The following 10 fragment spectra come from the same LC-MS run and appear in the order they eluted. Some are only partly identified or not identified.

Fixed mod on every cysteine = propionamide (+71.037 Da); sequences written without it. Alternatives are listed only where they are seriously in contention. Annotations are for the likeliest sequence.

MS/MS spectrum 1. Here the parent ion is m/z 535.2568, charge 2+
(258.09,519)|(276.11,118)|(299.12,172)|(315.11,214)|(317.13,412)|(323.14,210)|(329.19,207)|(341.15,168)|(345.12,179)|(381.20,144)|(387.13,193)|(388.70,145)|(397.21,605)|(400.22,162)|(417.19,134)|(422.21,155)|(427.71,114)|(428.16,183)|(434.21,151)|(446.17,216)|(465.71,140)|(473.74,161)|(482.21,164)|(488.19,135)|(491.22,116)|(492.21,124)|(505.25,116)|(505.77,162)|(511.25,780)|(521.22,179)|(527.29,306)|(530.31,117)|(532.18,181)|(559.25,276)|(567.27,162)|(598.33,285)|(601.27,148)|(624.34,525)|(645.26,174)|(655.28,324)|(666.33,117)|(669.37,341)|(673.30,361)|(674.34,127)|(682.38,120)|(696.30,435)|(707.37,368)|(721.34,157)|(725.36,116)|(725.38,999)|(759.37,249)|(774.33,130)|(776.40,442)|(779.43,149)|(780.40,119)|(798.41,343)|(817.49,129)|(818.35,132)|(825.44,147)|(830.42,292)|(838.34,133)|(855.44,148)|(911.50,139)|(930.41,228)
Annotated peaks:
* 397.21 = y3 +YSK
* 511.25 = y4 +N
* 624.34 = y5 +I
* 707.37 = y6 +T[Dehydrated]
* 446.17 = b4
* 559.25 = b5 +I
* 673.30 = b6 +N
* 345.12 = b3-18
* 428.16 = b4-18
* 655.28 = b6-18
* 818.35 = b7-18
Top hit: STCT[Dehydrated]INYSK
Match probability: 0.40
Lower-ranked matches: ST[Dehydrated]CTINYSK (prob. 0.25); S[Dehydrated]TCTINYSK (prob. 0.20)

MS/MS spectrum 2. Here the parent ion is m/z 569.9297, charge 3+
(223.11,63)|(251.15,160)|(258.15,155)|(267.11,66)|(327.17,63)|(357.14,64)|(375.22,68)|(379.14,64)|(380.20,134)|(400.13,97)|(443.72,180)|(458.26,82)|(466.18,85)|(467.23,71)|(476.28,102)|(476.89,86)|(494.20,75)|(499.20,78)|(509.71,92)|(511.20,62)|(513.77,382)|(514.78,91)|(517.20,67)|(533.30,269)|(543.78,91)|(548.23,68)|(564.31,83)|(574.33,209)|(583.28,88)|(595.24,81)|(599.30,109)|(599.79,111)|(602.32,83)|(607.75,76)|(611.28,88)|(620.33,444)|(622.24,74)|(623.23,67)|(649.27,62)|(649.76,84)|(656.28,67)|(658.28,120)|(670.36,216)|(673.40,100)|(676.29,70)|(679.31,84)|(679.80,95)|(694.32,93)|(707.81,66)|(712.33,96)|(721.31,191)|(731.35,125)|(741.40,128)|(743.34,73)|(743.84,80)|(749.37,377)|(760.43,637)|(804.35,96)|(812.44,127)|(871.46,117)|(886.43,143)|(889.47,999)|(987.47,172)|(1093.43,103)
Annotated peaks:
* 375.22 = y3 +VEK
* 476.28 = y4 +T
* 620.33 = y6 +GS
* 749.37 = y7 +E
* 886.43 = y8 +H
* 443.72 = y8^2
* 987.47 = y9 +T
* 543.78 = y10^2 +V
* 622.24 = b5
* 721.31 = b6 +V
* 258.15 = y2-18
* 458.26 = y4-18
* 602.32 = y6-18
* 731.35 = y7-18
* 599.30 = y11-17^2
* 804.35 = b7-18
* 607.75 = b11-18^2
* 658.28 = b12-18^2
* 707.81 = b13-18^2
* 223.11 = a2
* 467.23 = internal VTHE
* 599.79 = y11-17^2 iso1
Top hit: SYS[Dehydrated]CQVTHEGSTVEK
Match probability: 0.45
Lower-ranked matches: S[Dehydrated]YSCQVTHEGSTVEK (prob. 0.45)

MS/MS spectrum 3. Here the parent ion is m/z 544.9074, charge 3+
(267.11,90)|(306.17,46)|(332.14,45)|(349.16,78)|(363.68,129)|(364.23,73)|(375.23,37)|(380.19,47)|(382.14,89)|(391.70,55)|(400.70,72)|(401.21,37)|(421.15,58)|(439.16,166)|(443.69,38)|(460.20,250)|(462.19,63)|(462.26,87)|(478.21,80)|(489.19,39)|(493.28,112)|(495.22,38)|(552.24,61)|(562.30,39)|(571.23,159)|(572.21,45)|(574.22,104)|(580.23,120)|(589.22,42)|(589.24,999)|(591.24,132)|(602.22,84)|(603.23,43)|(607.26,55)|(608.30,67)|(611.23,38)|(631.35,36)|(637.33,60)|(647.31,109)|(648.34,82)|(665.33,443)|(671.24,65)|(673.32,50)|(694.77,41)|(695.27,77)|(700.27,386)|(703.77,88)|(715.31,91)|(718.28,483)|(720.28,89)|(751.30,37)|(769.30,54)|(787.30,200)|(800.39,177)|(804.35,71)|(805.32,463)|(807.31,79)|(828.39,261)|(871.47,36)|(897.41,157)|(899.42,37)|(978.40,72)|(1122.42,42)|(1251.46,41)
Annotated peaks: -
Top hit: unknown

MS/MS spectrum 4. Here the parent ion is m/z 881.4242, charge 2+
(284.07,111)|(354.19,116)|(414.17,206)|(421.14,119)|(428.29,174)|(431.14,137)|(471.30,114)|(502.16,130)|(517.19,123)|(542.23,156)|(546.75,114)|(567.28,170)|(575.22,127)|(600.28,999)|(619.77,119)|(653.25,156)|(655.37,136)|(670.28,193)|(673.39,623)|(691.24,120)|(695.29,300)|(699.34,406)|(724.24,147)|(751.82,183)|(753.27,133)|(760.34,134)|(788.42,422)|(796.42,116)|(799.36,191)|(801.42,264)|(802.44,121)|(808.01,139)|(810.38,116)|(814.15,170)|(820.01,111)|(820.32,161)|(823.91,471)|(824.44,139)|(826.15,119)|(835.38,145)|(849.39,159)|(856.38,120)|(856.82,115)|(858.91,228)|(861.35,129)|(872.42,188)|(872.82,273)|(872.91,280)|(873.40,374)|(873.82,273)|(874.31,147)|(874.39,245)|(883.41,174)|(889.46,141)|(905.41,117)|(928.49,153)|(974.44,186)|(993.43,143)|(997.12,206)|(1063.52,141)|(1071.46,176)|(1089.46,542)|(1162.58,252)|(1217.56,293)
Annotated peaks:
* 673.39 = y6
* 788.42 = y7 +N[Deamidated]
* 889.46 = y8 +T
* 1063.52 = y9 +C
* 1162.58 = y10 +V
* 823.91 = y14^2
* 600.28 = b5
* 699.34 = b6 +V
* 873.40 = b7 +C
* 974.44 = b8 +T
* 1089.46 = b9 +N[Deamidated]
* 695.29 = b12^2 +GQD
* 751.82 = b13^2 +L
* 655.37 = y6-18
* 1071.46 = b9-18
* 799.36 = b14-18^2
* 872.42 = parent-18^2
* 872.91 = parent-17^2
Top hit: DRVNDVCTN[Deamidated]GQDLIK
Match probability: 0.99
Lower-ranked matches: none close

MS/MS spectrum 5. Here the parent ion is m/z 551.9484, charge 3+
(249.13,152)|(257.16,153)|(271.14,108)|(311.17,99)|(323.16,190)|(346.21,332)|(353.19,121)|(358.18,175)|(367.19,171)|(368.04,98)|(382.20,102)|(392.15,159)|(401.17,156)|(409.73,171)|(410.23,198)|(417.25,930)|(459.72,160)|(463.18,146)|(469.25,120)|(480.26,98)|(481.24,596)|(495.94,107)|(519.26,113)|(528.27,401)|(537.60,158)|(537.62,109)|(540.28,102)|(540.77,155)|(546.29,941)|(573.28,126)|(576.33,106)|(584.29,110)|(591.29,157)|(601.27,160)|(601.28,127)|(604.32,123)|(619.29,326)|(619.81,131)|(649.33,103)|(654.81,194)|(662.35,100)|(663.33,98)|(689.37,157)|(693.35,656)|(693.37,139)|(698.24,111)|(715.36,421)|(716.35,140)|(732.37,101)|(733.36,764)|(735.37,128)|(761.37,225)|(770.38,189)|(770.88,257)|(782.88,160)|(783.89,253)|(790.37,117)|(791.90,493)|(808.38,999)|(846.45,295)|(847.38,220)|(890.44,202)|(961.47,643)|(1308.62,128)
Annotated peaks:
* 346.21 = y3 +AQK
* 417.25 = y4 +A
* 546.29 = y5 +E
* 693.35 = y6 +F
* 790.37 = y7 +N[Ammonia-loss]
* 584.29 = y10^2 +YTL
* 662.35 = y11^2 +R
* 791.90 = y14^2 +ATS
* 961.47 = b9
* 481.24 = b9^2
* 619.29 = b11^2 +FE
* 1308.62 = b12 +A
* 654.81 = b12^2
* 257.16 = y2-18
* 528.27 = y5-18
* 782.88 = y14-18^2
* 469.25 = b5-18
* 733.36 = b7-18
* 367.19 = b7-18^2
* 846.45 = b8-18
* 271.14 = internal AAQ
Top hit: AATSRYTLN[Ammonia-loss]FEAAQK
Match probability: 0.75
Lower-ranked matches: none close

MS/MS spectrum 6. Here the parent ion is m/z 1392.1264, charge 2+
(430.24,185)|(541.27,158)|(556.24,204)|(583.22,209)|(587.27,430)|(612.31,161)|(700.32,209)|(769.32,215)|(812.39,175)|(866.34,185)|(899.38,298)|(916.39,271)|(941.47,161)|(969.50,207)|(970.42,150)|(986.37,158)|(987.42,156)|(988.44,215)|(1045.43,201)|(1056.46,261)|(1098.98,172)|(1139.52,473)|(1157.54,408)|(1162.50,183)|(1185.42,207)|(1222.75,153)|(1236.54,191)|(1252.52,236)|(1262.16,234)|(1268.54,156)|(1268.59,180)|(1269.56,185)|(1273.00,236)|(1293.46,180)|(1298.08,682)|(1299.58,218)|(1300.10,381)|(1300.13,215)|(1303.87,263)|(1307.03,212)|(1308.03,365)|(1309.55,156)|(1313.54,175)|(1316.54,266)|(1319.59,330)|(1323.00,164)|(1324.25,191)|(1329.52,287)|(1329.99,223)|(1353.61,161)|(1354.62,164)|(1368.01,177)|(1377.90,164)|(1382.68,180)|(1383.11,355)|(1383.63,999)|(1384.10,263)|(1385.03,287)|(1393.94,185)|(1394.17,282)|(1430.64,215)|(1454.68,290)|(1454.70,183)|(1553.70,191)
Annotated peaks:
* 541.27 = y5
* 612.31 = y6 +A
* 812.39 = y8 +EA
* 1056.46 = y10 +ED
* 1353.61 = y13 +PSL
* 1454.68 = y14 +T
* 1098.98 = y22^2
* 1298.08 = y26^2
* 587.27 = b6
* 916.39 = b9 +AEE
* 987.42 = b10 +A
* 1157.54 = b12 +GI
* 1430.64 = b15 +GDT
* 1268.59 = b26^2
* 1139.52 = b12-18
* 1383.11 = parent-18^2
* 1383.63 = parent-17^2
* 1354.62 = y13 iso1
Top hit: STPTAEAEEAGIGDTPSLEDEAAGHVTQ
Match probability: 0.90
Lower-ranked matches: none close

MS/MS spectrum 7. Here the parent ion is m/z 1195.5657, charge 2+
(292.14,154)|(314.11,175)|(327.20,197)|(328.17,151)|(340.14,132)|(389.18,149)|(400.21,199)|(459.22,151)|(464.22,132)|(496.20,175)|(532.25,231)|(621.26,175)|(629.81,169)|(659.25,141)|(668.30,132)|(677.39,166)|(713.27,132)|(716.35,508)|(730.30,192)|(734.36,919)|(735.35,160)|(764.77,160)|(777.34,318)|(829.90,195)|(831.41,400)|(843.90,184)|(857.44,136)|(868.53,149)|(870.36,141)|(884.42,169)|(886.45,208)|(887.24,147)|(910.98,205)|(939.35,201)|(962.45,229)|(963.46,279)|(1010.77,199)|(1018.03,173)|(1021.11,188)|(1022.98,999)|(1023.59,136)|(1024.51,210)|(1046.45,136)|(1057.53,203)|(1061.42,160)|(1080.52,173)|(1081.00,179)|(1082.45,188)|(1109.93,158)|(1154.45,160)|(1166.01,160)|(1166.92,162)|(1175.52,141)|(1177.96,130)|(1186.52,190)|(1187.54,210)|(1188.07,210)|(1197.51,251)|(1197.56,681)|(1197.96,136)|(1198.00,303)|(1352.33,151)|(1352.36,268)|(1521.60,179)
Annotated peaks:
* 532.25 = y5
* 777.34 = y7 +CA
* 1022.98 = y19^2
* 734.36 = b6
* 831.41 = b7 +P
* 962.45 = b8 +M
* 884.42 = y17-17^2
* 328.17 = b3-18
* 716.35 = b6-18
* 389.18 = internal PYQ
Top hit: MTIPYQPMPASSPVICAGGQDR
Match probability: 0.40
Lower-ranked matches: none close

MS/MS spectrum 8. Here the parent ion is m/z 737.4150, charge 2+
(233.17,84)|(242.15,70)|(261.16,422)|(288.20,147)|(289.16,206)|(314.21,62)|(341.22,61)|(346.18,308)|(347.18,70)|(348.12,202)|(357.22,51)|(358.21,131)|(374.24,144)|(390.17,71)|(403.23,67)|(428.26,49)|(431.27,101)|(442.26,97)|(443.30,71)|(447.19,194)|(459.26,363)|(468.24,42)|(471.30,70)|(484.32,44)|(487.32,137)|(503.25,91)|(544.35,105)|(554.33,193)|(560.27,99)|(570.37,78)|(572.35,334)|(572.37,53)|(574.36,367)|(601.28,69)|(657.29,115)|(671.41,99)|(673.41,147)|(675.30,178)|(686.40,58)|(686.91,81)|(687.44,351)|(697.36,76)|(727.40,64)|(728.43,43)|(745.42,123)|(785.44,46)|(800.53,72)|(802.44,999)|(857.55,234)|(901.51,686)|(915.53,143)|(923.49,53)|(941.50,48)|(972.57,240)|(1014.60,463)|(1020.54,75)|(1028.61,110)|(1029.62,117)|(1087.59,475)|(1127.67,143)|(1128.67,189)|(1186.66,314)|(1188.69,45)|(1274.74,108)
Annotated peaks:
* 288.20 = y2 +LR
* 403.23 = y3 +D
* 745.42 = y6 +TQI
* 802.44 = y7 +G
* 901.51 = y8 +V
* 1014.60 = y9 +L
* 1127.67 = y10 +L
* 1274.74 = y11 +F
* 686.40 = y12^2 +P
* 346.18 = b3 +TPF
* 459.26 = b4 +L
* 572.35 = b5 +L
* 671.41 = b6 +V
* 728.43 = b7 +G
* 727.40 = y6-18
* 442.26 = y8-18^2
* 554.33 = b5-18
* 431.27 = a4
* 544.35 = a5
* 233.17 = internal FL-28
* 242.15 = internal QI
* 261.16 = internal FL
* 358.21 = internal PFL
* 471.30 = internal PFLL
* 570.37 = internal PFLLV
* 686.91 = y12^2 iso1
* 1128.67 = y10 iso1
Top hit: TPFLLVGTQIDLR selected as M+1
Match probability: 0.90
Lower-ranked matches: none close

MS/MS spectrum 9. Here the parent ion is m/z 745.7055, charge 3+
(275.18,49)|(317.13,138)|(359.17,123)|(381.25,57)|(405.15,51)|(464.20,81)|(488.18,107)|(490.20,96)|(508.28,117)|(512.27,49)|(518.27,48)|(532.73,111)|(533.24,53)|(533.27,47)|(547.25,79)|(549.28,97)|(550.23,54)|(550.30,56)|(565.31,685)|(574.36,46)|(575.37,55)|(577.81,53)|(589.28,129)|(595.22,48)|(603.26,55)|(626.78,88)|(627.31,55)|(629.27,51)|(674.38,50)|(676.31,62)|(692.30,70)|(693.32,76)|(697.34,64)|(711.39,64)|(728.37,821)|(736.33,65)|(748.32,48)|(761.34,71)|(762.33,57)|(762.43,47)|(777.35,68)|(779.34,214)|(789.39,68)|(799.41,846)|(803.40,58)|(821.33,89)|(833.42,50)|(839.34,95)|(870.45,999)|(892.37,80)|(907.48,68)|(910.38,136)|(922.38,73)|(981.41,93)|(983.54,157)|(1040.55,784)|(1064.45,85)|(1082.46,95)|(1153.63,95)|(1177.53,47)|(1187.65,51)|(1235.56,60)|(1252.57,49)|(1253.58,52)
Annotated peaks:
* 508.28 = y4
* 565.31 = y5 +G
* 728.37 = y6 +Y
* 799.41 = y7 +A
* 870.45 = y8 +A
* 983.54 = y9 +L
* 1040.55 = y10 +G
* 1153.63 = y11 +L
* 317.13 = b3 +AAC
* 464.20 = b4 +F
* 692.30 = b6 +LD
* 779.34 = b7 +S
* 910.38 = b8 +M
* 981.41 = b9 +A
* 1082.46 = b10 +T
* 1252.57 = b12 +LG
* 512.27 = y10-17^2
* 761.34 = b7-18
* 892.37 = b8-18
* 1064.45 = b10-18
* 1177.53 = b11-18
* 405.15 = internal DSMA
* 550.23 = internal CFLD
* 1253.58 = b12 iso1
Top hit: AACFLDSMATLGLAAYGYGIR
Match probability: 0.99
Lower-ranked matches: none close

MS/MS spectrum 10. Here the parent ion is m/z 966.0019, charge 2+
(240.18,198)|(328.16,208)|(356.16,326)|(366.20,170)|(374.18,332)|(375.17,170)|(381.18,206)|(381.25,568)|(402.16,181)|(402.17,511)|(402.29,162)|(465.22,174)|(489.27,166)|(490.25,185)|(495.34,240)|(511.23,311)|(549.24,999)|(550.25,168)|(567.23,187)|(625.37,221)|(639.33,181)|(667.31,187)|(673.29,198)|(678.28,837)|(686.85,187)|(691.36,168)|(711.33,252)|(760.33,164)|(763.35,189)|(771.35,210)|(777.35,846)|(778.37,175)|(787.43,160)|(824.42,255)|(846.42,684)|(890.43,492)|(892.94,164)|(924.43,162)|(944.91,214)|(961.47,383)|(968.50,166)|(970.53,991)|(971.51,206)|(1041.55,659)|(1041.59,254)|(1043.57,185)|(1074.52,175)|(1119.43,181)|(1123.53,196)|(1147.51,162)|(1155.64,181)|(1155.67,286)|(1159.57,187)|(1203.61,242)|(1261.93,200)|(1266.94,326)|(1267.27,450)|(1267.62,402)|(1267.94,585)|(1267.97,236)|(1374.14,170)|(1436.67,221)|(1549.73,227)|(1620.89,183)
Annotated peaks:
* 970.53 = y9
* 1041.55 = y10 +A
* 402.17 = b3 +[Formyl]-EMI
* 549.24 = b4 +F
* 678.28 = b5 +E
* 777.35 = b6 +V
* 890.43 = b7 +L
* 961.47 = b8 +A
* 374.18 = a3
* 381.25 = internal VLAP
* 489.27 = internal IFEV
Top hit: [Formyl]-EMIFEVLAPLAENDAIK
Match probability: 0.40
Lower-ranked matches: none close

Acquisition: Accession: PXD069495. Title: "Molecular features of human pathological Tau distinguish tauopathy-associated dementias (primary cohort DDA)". The specimen is from Homo sapiens. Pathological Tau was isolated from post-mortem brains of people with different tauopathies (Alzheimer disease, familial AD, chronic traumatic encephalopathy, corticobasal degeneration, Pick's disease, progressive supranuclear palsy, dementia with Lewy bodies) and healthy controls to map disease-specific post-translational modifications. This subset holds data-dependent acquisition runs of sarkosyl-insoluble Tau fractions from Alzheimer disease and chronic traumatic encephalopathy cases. The sample: material: cerebral cortex; clinical group: Alzheimer disease; extract: sarkosyl-insoluble fraction. Proteins were subjected to digestion with trypsin. Measurements were performed with timsTOF Pro as the instrument.